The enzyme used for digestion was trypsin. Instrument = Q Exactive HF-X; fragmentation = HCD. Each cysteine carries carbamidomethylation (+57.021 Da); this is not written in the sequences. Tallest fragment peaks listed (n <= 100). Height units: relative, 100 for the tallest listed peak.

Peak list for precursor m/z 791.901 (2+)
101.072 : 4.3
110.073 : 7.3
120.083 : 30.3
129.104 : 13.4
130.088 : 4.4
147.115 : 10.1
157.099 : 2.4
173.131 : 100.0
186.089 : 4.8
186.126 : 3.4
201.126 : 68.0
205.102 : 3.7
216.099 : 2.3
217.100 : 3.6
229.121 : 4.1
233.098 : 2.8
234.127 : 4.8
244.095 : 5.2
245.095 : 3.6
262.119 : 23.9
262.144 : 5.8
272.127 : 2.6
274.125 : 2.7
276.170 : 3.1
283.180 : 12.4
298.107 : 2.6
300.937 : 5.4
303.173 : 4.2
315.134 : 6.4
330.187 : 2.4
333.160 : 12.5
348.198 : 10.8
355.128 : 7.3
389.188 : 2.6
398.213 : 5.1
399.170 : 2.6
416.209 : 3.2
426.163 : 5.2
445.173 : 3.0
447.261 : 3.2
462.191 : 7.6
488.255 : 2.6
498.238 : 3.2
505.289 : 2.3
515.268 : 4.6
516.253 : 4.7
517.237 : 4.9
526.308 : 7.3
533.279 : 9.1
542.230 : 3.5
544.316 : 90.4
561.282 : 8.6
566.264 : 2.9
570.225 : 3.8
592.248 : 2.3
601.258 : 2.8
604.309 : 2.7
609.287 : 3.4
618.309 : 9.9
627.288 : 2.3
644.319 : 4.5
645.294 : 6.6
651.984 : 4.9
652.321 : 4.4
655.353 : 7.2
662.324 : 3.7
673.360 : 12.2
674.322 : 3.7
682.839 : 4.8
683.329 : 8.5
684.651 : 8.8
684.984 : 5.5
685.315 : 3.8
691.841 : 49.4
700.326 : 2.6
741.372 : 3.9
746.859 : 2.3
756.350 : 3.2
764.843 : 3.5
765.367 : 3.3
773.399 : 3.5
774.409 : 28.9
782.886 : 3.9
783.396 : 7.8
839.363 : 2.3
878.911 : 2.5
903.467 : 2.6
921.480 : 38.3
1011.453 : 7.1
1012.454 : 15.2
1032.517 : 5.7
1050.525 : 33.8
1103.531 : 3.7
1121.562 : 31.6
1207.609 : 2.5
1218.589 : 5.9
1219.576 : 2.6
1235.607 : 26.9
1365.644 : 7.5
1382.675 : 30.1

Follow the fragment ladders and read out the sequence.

Neutral mass 1581.787 Da (precursor m/z 791.901, 2+).

With water plus a proton (19.018) as the starting point, the y ladder from the C-terminus reads:
y1 147.115: +128.097 = K
y2 262.144: +115.029 = D
y4 447.261: +185.117 = possibly G + K
y5 544.316: +97.055 = P
y6 673.360: +129.044 = E
y7 774.409: +101.049 = T
y8 921.480: +147.071 = F
y9 1050.525: +129.045 = E
y10 1121.562: +71.037 = A
y11 1235.607: +114.045 = N
y12 1382.675: +147.068 = F
End of the y ladder to MH+: 200.12 = possibly L/I + S, or T + V

The b series goes from the N-terminus, and its starting value is a proton (1.007):
b2 201.126: +200.119 = possibly L/I + S, or T + V
b3 348.198: +147.072 = F
b5 533.279: +185.081 = possibly A + N, or G + Q
b6 662.324: +129.045 = E

These singly charged ions give only part of the sequence: <200.119>FNAEFTEP<185.117>DK.

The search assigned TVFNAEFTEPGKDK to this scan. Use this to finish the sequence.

200.119: TV, 200.116 by calculation
185.117: GK, 185.116 by calculation
Its calculated mass is 1581.767 Da, and the precursor gives 1581.787.

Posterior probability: 99%
Peak identities: imm F at 120.083 | y1-H2O at 129.104 | y1-NH3 at 130.088 | y1 at 147.115 | a2 at 173.131 | int. NA at 186.089 | int. GK at 186.126 | b2 at 201.126 | y2 at 262.144 | int. PGK at 283.180 | int. NAE at 315.134 | b3-H2O at 330.187 | int. FNA at 333.160 | b3 at 348.198 | y4 at 447.261 | b5-H2O at 515.268 | b5-NH3 at 516.253 | y5-H2O at 526.308 | b5 at 533.279 | y5 at 544.316 | y10++ at 561.282 | y11++ at 618.309 | b6-H2O at 644.319 | b6-NH3 at 645.294 | y6-H2O at 655.353 | b6 at 662.324 | y6 at 673.360 | y12-H2O++ at 682.839 | y12-NH3++ at 683.329 | y12++ at 691.841 | y13++ at 741.372 | y7 at 774.409 | y8-H2O at 903.467 | y8 at 921.480 | y9-H2O at 1032.517 | y9 at 1050.525 | y10 at 1121.562 | y11-NH3 at 1218.589 | y11 at 1235.607 | y12-NH3 at 1365.644 | y12 at 1382.675